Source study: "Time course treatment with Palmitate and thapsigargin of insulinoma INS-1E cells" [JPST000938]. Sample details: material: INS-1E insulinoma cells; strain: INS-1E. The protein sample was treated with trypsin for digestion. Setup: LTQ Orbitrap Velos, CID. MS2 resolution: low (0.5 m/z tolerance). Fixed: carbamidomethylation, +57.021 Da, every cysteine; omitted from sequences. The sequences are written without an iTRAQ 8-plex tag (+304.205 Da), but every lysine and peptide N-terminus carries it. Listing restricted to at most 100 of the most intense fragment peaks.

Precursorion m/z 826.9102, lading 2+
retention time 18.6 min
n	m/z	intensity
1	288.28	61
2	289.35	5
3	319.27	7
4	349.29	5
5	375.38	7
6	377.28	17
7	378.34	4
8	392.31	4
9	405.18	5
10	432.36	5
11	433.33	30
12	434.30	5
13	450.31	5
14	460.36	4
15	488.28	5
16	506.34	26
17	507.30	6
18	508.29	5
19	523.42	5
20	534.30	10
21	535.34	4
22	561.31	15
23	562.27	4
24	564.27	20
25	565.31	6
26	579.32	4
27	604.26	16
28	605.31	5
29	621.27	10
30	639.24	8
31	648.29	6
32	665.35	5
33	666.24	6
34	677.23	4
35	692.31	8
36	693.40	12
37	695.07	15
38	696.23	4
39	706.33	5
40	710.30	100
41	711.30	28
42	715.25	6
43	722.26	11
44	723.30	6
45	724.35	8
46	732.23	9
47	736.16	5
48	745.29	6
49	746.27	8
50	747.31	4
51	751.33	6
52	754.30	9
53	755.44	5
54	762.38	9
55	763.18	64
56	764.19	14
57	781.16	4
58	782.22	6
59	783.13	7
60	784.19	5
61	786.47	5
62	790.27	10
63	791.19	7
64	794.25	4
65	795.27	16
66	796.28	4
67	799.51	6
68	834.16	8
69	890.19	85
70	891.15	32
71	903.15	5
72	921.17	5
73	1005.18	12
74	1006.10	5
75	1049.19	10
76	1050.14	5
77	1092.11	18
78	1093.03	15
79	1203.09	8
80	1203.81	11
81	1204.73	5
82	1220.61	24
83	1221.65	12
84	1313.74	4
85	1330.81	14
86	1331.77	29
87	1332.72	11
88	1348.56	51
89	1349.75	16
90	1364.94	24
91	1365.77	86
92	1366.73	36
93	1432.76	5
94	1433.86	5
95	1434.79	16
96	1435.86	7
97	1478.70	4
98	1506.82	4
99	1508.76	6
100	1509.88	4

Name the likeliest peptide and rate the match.
QQSDASQGSGDLR (almost certain)

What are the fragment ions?
m/z 288.28: y(2)
m/z 405.18: a(1)
m/z 433.33: b(1)
m/z 434.30: b(1)+i
m/z 460.36: y(4)
m/z 561.31: b(2)
m/z 562.27: b(2)+i
m/z 604.26: y(6)
m/z 605.31: y(6)+i
m/z 648.29: b(3)
m/z 715.25: y(7)-NH3
m/z 732.23: y(7)
m/z 745.29: b(4)-H2O
m/z 746.27: b(4)-NH3
m/z 747.31: b(4)-NH3+i
m/z 763.18: b(4)
m/z 764.19: b(4)+i
m/z 890.19: y(9)
m/z 891.15: y(9)+i
m/z 1220.61: y(12)
m/z 1221.65: y(12)+i
m/z 1348.56: b(11)-NH3
m/z 1349.75: b(11)-NH3+i
m/z 1365.77: b(11)
m/z 1366.73: b(11)+i
m/z 1478.70: b(12)

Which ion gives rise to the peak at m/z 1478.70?
m/z 1478.70 = b(12); the first 12 residues (QQSDASQGSGDL), charge 1+.